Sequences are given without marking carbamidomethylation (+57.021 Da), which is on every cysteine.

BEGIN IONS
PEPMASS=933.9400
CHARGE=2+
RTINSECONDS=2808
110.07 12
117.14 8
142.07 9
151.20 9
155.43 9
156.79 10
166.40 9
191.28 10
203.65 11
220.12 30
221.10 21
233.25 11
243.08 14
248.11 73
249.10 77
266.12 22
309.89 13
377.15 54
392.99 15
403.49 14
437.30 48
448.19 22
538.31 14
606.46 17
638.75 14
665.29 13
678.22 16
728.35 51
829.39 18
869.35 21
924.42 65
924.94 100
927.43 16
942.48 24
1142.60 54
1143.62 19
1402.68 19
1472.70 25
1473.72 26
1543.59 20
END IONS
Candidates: {"QHQAGSDSLLTGMAFFR picked at isotope +1": "60%", "QHQ(deam)AGSDSLLTGMAFFR": "30%"}
The extra dalton could be deamidation or an isotope peak.
From protein: CCR4-NOT transcription complex subunit 8 (CNOT8, Q9UFF9)
Position in protein: 224-240
Species: Homo sapiens
Peak assignments for the leading candidate: y(6) at 728.35, y(7) at 829.39, y(8) at 942.48, y(10) at 1142.60, y(14) at 1472.70, b(2) at 266.12, b(9) at 924.42, b(2)-H2O at 248.11, b(2)-NH3 at 249.10, b(3)-NH3 at 377.15, b(4)-NH3 at 448.19, prec-NH3²⁺ at 924.94, imm. H at 110.07

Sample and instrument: The sample material stems from Homo sapiens. Proteolytic enzyme: trypsin. Note that fragmentation was by HCD.